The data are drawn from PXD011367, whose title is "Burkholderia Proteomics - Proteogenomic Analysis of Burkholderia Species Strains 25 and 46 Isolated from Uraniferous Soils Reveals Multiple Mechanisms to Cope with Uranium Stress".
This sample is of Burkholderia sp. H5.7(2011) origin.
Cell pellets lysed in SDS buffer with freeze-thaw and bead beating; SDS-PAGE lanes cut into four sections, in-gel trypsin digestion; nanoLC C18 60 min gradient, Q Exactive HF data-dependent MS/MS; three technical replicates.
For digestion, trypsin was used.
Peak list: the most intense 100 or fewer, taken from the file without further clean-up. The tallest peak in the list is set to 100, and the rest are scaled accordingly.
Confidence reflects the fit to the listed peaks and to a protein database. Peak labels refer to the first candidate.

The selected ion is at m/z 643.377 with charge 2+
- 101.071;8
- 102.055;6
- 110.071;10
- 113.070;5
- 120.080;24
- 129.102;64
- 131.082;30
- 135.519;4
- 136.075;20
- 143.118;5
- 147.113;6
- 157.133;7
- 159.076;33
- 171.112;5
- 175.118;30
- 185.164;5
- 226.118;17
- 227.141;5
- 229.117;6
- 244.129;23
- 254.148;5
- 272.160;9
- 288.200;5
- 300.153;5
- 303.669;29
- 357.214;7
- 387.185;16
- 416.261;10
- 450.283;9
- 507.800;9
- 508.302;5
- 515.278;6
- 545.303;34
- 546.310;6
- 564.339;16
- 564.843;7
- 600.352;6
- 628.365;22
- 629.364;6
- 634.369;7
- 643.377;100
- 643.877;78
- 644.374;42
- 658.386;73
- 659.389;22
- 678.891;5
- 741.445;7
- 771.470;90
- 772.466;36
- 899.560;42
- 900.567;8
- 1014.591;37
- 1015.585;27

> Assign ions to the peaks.
y1: 175.118
y2: 288.200
y3: 416.261
y4: 545.303
y5: 658.386
y6: 771.470
y7: 899.560
y7 2+: 450.283
y8: 1014.591
y8 2+: 507.800
y9 2+: 564.339
b2: 159.076
b3: 272.160
b4: 387.185
b5: 515.278
b6: 628.365
b7: 741.445
b3-H2O: 254.148
a2: 131.082
p-H2O 2+: 634.369
p 2+: 643.377
LD internal: 229.117
DK internal: 244.129
ALD internal: 300.153
LDK internal: 357.214
Q immonium: 101.071
E immonium: 102.055
y8 2+ iso1: 508.302
y4 iso1: 546.310
y9 2+ iso1: 564.843
b6 iso1: 629.364
p 2+ iso1: 643.877
p 2+ iso2: 644.374
y5 iso1: 659.389
y6 iso1: 772.466
y7 iso1: 900.567
y8 iso1: 1015.585

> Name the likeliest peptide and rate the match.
{"SALDKLLEQIR": "firm, 99%"}